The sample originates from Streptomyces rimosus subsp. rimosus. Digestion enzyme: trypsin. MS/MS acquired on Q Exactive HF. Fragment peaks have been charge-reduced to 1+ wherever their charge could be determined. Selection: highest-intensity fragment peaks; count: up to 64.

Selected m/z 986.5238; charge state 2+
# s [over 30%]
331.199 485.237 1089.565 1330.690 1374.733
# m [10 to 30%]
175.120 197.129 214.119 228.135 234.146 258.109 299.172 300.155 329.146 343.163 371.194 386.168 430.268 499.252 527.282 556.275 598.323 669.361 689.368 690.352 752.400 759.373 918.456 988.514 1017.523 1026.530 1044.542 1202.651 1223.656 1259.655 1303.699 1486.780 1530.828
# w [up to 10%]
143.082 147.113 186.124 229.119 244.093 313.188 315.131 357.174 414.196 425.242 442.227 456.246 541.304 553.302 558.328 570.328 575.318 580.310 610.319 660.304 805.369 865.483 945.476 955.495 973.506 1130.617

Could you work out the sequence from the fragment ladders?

The neutral mass is 1971.033 Da for the 2+ precursor at m/z 986.5238.

y ions in order from the C-terminus, measured from water plus a proton (19.018):
y1 147.113: +128.095 = K
y2 234.146: +87.033 = S
y3 331.199: +97.053 = P
y4 430.268: +99.069 = V
y5 558.328: +128.060 = Q
y6 689.368: +131.040 = M
y ion 988.514: +299.146 = maybe L/I + W; order not shown
y ion 1089.565: +101.051 = T
y ion 1202.651: +113.086 = L/I
y ion 1303.699: +101.048 = T
y ion 1374.733: +71.034 = A
y ion 1530.828: +156.095 = maybe R, or G + V; order not shown
How far from the last y ion to MH+? 441.21 = an unresolved gap

b ions in order from the N-terminus, measured from a proton (1.007):
b2 143.082: +142.075 = possibly A + A
b4 371.194: +228.112 = maybe D + L/I, or E + V, or M + P; order not shown
b5 442.227: +71.033 = A
b6 499.252: +57.025 = G
b7 598.323: +99.071 = V
b8 669.361: +71.038 = A

The steps fix {142.075}{228.112}AGVATLT{299.146}MQVPSK, where a mass stands for residues that they leave open. L is written for L/I.

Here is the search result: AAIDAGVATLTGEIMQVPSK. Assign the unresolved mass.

Gap 142.075 -> AA (142.074)
Gap 228.112 -> ID (228.111)
Gap 299.146 -> GEI (299.148)
Peptide mass: 1971.035 Da (calculated).

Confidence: very strong, 99%
Peak annotations: 143.08: b2, 147.11: y1, 197.13: int(VP), 228.14: int(QV), 229.12: int(ID), 234.15: y2, 244.09: int(DAG), 299.17: int(AGVA), 300.16: int(AID), 313.19: y3-H2O, 331.20: y3, 343.16: int(DAGV), 371.19: b4, 430.27: y4, 442.23: b5, 499.25: b6, 541.30: y5-NH3, 558.33: y5, 570.33: a7, 580.31: b7-H2O, 598.32: b7, 669.36: b8, 689.37: y6, 752.40: b9-H2O, 865.48: b10-H2O, 988.51: y9, 1089.57: y10, 1202.65: y11, 1303.70: y12, 1374.73: y13, 1530.83: y15